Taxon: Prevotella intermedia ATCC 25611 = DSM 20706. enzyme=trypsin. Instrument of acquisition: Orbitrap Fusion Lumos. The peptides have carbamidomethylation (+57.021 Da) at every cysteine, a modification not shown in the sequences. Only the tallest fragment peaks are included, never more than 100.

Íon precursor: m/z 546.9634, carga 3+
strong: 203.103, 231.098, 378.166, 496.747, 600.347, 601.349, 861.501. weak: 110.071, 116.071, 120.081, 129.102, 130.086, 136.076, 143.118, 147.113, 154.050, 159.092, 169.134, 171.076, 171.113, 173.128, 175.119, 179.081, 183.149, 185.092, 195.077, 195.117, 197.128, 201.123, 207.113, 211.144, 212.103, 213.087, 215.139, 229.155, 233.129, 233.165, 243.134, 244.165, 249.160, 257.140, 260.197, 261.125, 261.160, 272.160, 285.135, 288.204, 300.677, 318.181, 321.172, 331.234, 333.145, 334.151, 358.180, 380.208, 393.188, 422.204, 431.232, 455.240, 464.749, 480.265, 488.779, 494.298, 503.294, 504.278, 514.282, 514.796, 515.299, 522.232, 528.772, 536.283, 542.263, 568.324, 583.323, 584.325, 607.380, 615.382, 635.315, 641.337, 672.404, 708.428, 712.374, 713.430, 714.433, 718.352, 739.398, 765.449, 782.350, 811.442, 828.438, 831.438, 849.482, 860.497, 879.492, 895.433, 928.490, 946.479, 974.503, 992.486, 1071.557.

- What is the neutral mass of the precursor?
  1637.868 Da, i.e. (m/z − 1.00728) × 3.

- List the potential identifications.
  HFIGIPYVAHTLDR
Certainty: 99%
Also possible: none close

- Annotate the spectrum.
  110.071 = Imm-H, 120.081 = Imm-F, 136.076 = Imm-Y, 175.119 = y1, 257.140 = a2, 285.135 = b2, 321.172 = y5^2, 380.208 = b3-H2O, 455.240 = b4, 504.278 = y4, 536.283 = y9^2, 568.324 = b5, 641.337 = y5, 712.374 = y6, 811.442 = y7, 828.438 = b7, 974.503 = y8, 1071.557 = y9

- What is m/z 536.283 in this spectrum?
  The signal at m/z 536.283 corresponds to y9^2, namely the last 9 residues (PYVAHTLDR), charge 2+.

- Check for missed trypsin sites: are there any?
  Zero.

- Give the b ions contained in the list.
  b2, b4, b5 and b7.

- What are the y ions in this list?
  y1, y4, y5, y6, y7, y8 and y9.